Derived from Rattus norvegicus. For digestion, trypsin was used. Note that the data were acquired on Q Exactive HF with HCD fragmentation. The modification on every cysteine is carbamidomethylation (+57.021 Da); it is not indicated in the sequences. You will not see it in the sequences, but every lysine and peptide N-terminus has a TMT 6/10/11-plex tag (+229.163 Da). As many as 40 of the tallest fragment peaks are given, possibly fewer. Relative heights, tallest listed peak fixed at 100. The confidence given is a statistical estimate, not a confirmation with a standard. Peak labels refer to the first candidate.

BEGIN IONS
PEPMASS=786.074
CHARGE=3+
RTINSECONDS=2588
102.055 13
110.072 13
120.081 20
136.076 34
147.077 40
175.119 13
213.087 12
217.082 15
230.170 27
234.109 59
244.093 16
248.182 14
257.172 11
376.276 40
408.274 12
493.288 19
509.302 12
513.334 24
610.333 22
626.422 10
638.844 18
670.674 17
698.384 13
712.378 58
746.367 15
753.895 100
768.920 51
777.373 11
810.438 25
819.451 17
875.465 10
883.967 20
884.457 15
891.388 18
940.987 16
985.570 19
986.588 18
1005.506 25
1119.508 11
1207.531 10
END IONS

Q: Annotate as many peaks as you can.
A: immonium E (102.055) | immonium F (120.081) | y1 (147.077) | y2-NH3 (217.082) | intact tag (230.170) | y2 (234.109) | int. EN (244.093) | b3^2+ (408.274) | b5^2+ (509.302) | b7^2+ (610.333) | b8^2+ (638.844) | b9^2+ (712.378) | b10^2+ (768.920) | b11-H2O^2+ (810.438) | b11^2+ (819.451) | b12^2+ (883.967) | b13^2+ (940.987) | b14^2+ (1005.506)

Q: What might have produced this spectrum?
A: KIDSDSDGFLTENELSQ (0.99)

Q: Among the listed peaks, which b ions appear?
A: b3, b5, b7, b8, b9, b10, b11, b12, b13 and b14.

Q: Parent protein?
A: Reticulocalbin-2 (Rcn2, Q62703), residues 75 to 91.